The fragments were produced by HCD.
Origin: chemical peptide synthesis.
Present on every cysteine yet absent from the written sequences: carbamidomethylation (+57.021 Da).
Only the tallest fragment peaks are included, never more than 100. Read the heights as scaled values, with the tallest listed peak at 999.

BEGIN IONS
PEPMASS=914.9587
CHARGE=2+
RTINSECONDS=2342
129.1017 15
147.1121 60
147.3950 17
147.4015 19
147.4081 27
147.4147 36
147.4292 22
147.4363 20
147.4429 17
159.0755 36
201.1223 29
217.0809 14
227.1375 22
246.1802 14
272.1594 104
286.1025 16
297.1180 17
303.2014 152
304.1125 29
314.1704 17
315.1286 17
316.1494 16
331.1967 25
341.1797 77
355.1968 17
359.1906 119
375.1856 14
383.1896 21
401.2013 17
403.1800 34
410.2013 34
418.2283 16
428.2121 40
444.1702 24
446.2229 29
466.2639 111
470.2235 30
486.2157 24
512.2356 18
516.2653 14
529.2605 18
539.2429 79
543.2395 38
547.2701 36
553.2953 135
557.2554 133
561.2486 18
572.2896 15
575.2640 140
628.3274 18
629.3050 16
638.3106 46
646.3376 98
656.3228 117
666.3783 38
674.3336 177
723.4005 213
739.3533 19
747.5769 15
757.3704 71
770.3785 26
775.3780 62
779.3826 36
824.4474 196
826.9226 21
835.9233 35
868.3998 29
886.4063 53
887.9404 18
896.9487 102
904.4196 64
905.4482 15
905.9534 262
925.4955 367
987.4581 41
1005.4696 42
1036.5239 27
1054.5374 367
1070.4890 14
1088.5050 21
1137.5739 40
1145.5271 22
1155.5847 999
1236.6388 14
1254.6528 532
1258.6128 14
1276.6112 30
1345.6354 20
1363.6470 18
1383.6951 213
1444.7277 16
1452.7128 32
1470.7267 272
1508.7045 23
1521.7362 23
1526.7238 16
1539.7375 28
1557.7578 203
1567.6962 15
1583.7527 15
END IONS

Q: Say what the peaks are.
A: y(1) (147.11), y(2) (246.18), y(3) (303.20), y(4) (466.26), y(5) (553.30), y(6) (666.38), y(7) (723.40), y(8) (824.45), y(9) (925.50), y(10) (1054.54), y(11) (1155.58), y(12) (1254.65), y(13) (1383.70), y(14) (1470.73), y(15) (1557.76), y(15)++ (779.38), y(16)++ (835.92), b(2) (159.08), b(3) (272.16), b(4) (359.19), b(5) (446.22), b(6) (575.26), b(7) (674.33), b(8) (775.38), b(9) (904.42), b(10) (1005.47), b(13) (1276.61), b(14) (1363.65), b(15) (1526.72), y(1)-H2O (129.10), y(10)-H2O (1036.52), y(11)-H2O (1137.57), y(12)-H2O (1236.64), y(14)-H2O (1452.71), y(15)-H2O (1539.74), y(15)-H2O++ (770.38), y(16)-H2O++ (826.92), b(4)-H2O (341.18), b(5)-H2O (428.21), b(6)-H2O (557.26), b(7)-H2O (656.32), b(8)-H2O (757.37), b(9)-H2O (886.41), b(10)-H2O (987.46), b(11)-H2O (1088.51), b(12)-H2O (1145.53), b(13)-H2O (1258.61), b(14)-H2O (1345.64), b(15)-H2O (1508.70), a(4) (331.20), a(5) (418.23), a(6) (547.27), a(7) (646.34), precursor-H2O++ (905.95), LS internal (201.12), SE internal (217.08), SSE-H2O internal (286.10), SSE internal (304.11), SEV internal (316.15), SSEV internal (403.18)

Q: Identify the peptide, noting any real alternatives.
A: TGLSSEVTETTGLSYGVK - 99%

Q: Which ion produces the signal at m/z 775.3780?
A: The ion at m/z 775.3780 is b(8), corresponding to the first 8 residues (TGLSSEVT), charge 1+.